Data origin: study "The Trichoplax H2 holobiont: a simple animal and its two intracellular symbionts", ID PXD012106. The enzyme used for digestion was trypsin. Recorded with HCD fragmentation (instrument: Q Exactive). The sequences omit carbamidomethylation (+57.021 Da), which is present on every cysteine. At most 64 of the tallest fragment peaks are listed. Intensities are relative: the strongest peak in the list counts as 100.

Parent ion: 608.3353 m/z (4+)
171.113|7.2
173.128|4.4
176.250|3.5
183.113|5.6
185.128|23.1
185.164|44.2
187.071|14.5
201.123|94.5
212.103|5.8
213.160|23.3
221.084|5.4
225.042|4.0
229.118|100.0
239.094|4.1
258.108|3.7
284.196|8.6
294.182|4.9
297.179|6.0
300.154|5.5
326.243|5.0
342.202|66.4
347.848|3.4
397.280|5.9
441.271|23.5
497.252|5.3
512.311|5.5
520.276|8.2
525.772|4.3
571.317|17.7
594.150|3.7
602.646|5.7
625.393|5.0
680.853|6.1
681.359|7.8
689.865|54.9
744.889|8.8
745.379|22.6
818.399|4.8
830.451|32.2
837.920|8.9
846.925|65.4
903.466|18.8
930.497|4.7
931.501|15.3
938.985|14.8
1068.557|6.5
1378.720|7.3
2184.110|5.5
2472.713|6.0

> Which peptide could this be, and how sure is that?
DLLVIAIGEQPNVHTPGRPEFK
Assignment confidence: almost certain
Also possible: -

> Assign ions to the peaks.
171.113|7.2 int IG
173.128|4.4 unknown
176.250|3.5 unknown
183.113|5.6 unknown
185.128|23.1 int IA
185.164|44.2 int LV-CO
187.071|14.5 int GE
201.123|94.5 a2
212.103|5.8 int PN
213.160|23.3 int LV
221.084|5.4 unknown
225.042|4.0 unknown
229.118|100.0 b2
239.094|4.1 unknown
258.108|3.7 int EQ
284.196|8.6 int VIA
294.182|4.9 y2
297.179|6.0 unknown
300.154|5.5 int IGE
326.243|5.0 int LLV
342.202|66.4 b3
347.848|3.4 unknown
397.280|5.9 int LVIA
441.271|23.5 b4
497.252|5.3 unknown
512.311|5.5 unknown
520.276|8.2 y4
525.772|4.3 y9-H2O 2+
571.317|17.7 unknown
594.150|3.7 unknown
602.646|5.7 y16 3+
625.393|5.0 b6
680.853|6.1 y12-H2O 2+
681.359|7.8 y12-H2O 2+ isotope
689.865|54.9 y12 2+
744.889|8.8 y13-H2O 2+
745.379|22.6 y13-NH3 2+
818.399|4.8 unknown
830.451|32.2 y7
837.920|8.9 y15-H2O 2+
846.925|65.4 y15 2+
903.466|18.8 y16 2+
930.497|4.7 unknown
931.501|15.3 y8
938.985|14.8 y17 2+
1068.557|6.5 y9
1378.720|7.3 y12
2184.110|5.5 unknown
2472.713|6.0 unknown

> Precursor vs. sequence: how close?
The computed m/z is 608.3339; the error is therefore +2.2 ppm.

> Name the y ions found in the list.
y2, y4, y7, y8, y9, y12, y15, y16 and y17.

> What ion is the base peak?
At m/z 229.118 the ion is b2, which denotes the first 2 residues (DL), charge 1+.